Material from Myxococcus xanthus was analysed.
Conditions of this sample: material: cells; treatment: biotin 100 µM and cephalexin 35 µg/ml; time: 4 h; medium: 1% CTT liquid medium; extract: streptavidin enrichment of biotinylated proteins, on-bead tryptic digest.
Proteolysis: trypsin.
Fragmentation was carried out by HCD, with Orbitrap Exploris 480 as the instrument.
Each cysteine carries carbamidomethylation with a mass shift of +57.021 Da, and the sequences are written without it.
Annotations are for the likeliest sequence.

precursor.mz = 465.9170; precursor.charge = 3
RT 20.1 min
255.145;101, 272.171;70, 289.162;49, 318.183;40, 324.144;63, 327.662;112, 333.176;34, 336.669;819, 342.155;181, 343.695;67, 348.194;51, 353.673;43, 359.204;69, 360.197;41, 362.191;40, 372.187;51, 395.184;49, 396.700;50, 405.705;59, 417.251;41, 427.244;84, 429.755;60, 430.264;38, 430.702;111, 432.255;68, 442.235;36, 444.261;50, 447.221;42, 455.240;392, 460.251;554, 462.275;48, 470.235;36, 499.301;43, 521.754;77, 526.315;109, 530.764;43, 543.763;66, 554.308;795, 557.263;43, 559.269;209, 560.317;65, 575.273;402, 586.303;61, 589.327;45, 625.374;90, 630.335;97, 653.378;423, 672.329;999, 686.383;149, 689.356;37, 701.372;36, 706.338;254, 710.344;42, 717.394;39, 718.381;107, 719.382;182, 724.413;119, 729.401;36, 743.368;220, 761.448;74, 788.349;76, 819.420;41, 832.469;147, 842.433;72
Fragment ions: y2-NH3 = 255.145; y2 = 272.171; b6-H2O^2 = 318.183; b3-H2O = 324.144; y6-H2O^2 = 327.662; y6^2 = 336.669; b3 = 342.155; y3 = 359.204; y7^2 = 372.187; internal GFIV = 417.251; a4 = 427.244; b4 = 455.240; y4 = 460.251; a5 = 526.315; b5 = 554.308; y5-H2O = 557.263; y5 = 575.273; b6 = 653.378; y6 = 672.329; b7 = 724.413; y7 = 743.368; y8 = 842.433
Putative IDs: {"HGFIVVAPDTSPR": 0.99}
Mods: none
Intensity explained: 66%
Observed mass: 1394.729 Da
Order taken from the database: H1-F3, P12-R13